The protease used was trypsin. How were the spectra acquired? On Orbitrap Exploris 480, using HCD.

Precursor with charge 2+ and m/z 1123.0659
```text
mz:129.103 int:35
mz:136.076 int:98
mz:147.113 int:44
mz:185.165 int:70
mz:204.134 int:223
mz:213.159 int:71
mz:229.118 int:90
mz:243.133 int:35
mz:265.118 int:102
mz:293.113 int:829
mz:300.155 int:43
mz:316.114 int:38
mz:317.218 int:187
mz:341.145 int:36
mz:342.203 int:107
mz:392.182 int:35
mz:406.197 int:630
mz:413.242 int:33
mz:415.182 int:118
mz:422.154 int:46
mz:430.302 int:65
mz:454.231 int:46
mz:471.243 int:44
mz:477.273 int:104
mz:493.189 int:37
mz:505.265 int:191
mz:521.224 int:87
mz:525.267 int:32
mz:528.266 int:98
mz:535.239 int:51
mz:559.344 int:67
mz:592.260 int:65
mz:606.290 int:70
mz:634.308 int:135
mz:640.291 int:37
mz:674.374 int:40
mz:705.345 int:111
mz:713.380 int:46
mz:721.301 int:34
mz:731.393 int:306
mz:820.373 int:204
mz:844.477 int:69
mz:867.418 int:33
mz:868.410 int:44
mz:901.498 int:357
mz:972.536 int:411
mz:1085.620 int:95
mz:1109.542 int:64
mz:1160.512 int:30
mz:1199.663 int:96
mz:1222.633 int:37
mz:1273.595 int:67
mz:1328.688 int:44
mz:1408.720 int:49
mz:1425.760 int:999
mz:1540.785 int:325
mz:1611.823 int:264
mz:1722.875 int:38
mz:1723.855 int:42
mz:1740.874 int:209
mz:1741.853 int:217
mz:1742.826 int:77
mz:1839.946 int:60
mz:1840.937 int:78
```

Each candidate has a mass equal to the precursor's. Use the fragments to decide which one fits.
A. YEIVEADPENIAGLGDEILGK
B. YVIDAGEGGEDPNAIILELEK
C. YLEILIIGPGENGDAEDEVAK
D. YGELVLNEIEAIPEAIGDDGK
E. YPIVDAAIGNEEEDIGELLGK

YEIVEADPENIAGLGDEILGK, labeled A. For the b and y ions, the match counts are 26 for A, 1 for B, 4 for C, 2 for D and 6 for E.

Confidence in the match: very strong
Fragment ions: {"129.103": "y1-H2O", "136.076": "immonium Y", "147.113": "y1", "185.165": "IV-CO internal", "204.134": "y2", "213.159": "IV internal", "229.118": "VE internal", "243.133": "EI internal", "265.118": "a2", "293.113": "b2", "300.155": "VEA internal", "316.114": "EAD internal", "317.218": "y3", "341.145": "PEN internal", "342.203": "EIV internal", "406.197": "b3", "413.242": "IVEA internal", "415.182": "VEAD internal", "430.302": "y4", "454.231": "PENI internal", "471.243": "EIVE internal", "477.273": "a4", "505.265": "b4", "525.267": "PENIA internal", "559.344": "y5", "634.308": "b5", "674.374": "y6", "705.345": "b6", "713.380": "y14²⁺", "731.393": "y7", "820.373": "b7", "844.477": "y8", "901.498": "y9", "972.536": "y10", "1085.620": "y11", "1160.512": "b10", "1199.663": "y12", "1273.595": "b11", "1408.720": "y14-NH3", "1425.760": "y14", "1540.785": "y15", "1611.823": "y16", "1740.874": "y17", "1839.946": "y18", "1840.937": "y18 isotope"}